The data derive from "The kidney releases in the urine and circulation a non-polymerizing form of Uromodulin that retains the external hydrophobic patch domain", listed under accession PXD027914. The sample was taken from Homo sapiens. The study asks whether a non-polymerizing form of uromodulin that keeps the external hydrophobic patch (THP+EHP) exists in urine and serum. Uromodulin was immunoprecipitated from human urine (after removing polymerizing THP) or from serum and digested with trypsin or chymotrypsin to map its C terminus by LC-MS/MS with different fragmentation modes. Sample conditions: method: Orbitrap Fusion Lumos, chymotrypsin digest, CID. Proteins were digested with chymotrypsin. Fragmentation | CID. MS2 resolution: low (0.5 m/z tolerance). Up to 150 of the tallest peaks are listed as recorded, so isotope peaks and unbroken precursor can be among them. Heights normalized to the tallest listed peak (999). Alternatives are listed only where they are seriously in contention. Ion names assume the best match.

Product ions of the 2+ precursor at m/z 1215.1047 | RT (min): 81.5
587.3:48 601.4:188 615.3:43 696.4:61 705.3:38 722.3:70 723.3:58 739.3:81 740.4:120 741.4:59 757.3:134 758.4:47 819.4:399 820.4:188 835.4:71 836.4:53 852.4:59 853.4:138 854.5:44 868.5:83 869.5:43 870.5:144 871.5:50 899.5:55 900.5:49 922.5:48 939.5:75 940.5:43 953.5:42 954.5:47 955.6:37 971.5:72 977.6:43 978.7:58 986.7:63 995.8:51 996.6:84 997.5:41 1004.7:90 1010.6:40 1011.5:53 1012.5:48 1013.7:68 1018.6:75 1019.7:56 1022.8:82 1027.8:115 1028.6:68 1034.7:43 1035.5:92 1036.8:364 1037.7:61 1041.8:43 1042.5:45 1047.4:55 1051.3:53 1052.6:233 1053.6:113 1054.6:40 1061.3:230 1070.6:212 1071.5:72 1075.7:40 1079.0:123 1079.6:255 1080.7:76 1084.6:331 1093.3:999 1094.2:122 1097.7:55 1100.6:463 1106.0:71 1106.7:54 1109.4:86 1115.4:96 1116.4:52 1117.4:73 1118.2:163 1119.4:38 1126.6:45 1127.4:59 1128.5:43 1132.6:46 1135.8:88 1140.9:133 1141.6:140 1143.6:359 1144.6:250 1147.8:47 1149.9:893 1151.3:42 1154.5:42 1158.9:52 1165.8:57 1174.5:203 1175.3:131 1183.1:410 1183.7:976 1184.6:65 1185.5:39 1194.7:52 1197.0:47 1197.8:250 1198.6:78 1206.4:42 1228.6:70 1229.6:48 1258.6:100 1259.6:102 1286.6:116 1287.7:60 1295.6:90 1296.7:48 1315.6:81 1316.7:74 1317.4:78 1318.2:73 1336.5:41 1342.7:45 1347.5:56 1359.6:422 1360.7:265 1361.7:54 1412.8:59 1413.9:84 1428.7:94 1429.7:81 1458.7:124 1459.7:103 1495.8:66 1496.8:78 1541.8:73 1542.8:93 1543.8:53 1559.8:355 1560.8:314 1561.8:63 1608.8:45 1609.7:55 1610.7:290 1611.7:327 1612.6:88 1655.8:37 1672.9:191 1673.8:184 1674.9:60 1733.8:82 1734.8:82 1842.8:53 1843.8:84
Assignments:
b20^2 1093.3
y12 1359.6
b19^2 1036.8
y10 1143.6
y14 1559.8
y14 13C 1560.8
y12 13C 1360.7
y10 13C 1144.6
b10-H2O 1052.6
b10 1070.6
y15 1672.9
y15 13C 1673.8
b8 870.5
b8-NH3 853.4
b7 757.3
y13 1458.7
b7-NH3 740.4
b12 1286.6
y13 13C 1459.7
y11 1258.6
y14-NH3 1542.8
y9 996.6
y8 868.5
b16 1733.8
b16 13C 1734.8
b7-H2O 739.3
y14-H2O 1541.8
b9 971.5
b10 13C 1071.5
y6 696.4
b12 13C 1287.7
b8-H2O 852.4
b7-NH3 13C 741.4
b8 13C 871.5
b5 587.3
b7 13C 758.4
b9-NH3 954.5
y10-NH3 1126.6
a10 1042.5
b8-NH3 13C 854.5
y8 13C 869.5
b11-NH3 1154.5
b9-H2O 953.5
y9 13C 997.5
y15-NH3 1655.8
Call: SNQQEGIITVTDM[+15.9949]KGN[+0.9840]NSHILL
Confidence: strong
Modified residues: oxidation on M13 and deamidation on N16 | Monoisotopic mass: 2428.1904 Da | Error: +1.8 ppm | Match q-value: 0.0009 | Source protein: Pro-epidermal growth factor (EGF, P01133) | Location: 133-154 | Species: Homo sapiens | Measured neutral mass: 2428.195 Da